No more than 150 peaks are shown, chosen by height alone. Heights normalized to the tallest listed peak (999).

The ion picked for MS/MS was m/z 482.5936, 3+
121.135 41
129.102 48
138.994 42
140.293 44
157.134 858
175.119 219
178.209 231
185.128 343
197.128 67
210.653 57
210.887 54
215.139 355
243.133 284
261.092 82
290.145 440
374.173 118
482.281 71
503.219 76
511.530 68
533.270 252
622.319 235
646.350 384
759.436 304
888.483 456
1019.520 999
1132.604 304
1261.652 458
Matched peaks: y1 = 175.119, y2 = 290.145, y4 = 533.270, y5 = 646.350, y6 = 759.436, y7 = 888.483, y8 = 1019.520, y9 = 1132.604, y10 = 1261.652, b2 = 185.128, y10-H2O++ = 622.319, a2 = 157.134, internal LE-CO = 215.139, internal LE = 243.133, internal ME = 261.092, internal ELM = 374.173, internal ELME = 503.219
Best match: ALELMELLKDDR
ID confidence: near certain
Alternative assignments: -
Modifications: none
Chemical formula: C62H108N16O21S
Precursor error: -0.4 ppm
Explained intensity: 90%
Backbone bonds with an ion: 9 of 11
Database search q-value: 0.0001
Measured neutral mass: 1444.759 Da

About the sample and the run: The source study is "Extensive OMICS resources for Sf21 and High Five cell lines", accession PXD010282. The study's record names Spodoptera frugiperda and Trichoplusia ni. Sample conditions: strain: High Five; material: cells; extract: tryptic peptides, high pH reversed-phase prefractionated; method: MaxQuant Andromeda peak list, HCD FTMS. Enzyme used for proteolysis: trypsin. Fragment m/z values are singly charged equivalents where a charge could be assigned, and as recorded otherwise.